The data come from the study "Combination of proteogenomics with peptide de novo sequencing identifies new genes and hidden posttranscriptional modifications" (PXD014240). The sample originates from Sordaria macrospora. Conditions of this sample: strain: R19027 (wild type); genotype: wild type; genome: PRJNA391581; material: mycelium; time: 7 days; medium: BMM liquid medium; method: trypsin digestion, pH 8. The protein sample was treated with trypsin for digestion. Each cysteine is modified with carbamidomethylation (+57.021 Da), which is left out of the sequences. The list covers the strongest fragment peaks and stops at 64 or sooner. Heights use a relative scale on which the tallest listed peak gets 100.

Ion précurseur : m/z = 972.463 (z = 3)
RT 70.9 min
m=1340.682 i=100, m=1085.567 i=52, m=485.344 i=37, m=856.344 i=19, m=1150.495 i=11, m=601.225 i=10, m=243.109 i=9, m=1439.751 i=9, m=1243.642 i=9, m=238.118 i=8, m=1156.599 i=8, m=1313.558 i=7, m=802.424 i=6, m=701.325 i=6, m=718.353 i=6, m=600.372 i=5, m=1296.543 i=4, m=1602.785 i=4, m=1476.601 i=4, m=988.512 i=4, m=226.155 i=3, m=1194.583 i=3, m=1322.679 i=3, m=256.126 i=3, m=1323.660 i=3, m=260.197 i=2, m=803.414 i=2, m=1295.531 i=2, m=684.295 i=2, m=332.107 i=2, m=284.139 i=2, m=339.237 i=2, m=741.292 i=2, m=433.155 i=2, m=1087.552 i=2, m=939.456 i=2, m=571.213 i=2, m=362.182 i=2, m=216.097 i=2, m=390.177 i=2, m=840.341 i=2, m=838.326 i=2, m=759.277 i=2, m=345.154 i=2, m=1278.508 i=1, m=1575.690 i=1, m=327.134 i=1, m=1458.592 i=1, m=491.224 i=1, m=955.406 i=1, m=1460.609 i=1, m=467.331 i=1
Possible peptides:
  NAGFTNITSEDYYVPSAPWSDDPKLK: 99%
PTMs: none | Formula: C132H191N31O44 | Matched intensity: 84% | Backbone bonds with an ion: 16 of 25 | Species: Sordaria macrospora | Precursor neutral mass: 2914.367 Da | Residues the ladder does not order: N1-G3, N6-I7, T8-D11, S20-D21, P23-K24, L25-K26
What each peak is: 216.10 -> TN internal | 226.16 -> PK internal | 243.11 -> b3 | 260.20 -> y2 | 284.14 -> PW internal | 327.13 -> YY internal | 332.11 -> SED internal | 339.24 -> PKL internal | 362.18 -> a4 | 390.18 -> b4 | 433.16 -> TSED internal | 467.33 -> y4-H2O | 485.34 -> y4 | 491.22 -> b5 | 600.37 -> y5 | 601.23 -> PWSDD internal | 701.33 -> b7-NH3 | 718.35 -> b7 | 802.42 -> y7 | 988.51 -> y8 | 1085.57 -> y9 | 1150.50 -> b11 | 1156.60 -> y10 | 1243.64 -> y11 | 1295.53 -> b12-H2O | 1296.54 -> b12-NH3 | 1313.56 -> b12 | 1322.68 -> y12-H2O | 1323.66 -> y12-NH3 | 1340.68 -> y12 | 1439.75 -> y13 | 1458.59 -> b13-H2O | 1476.60 -> b13 | 1575.69 -> b14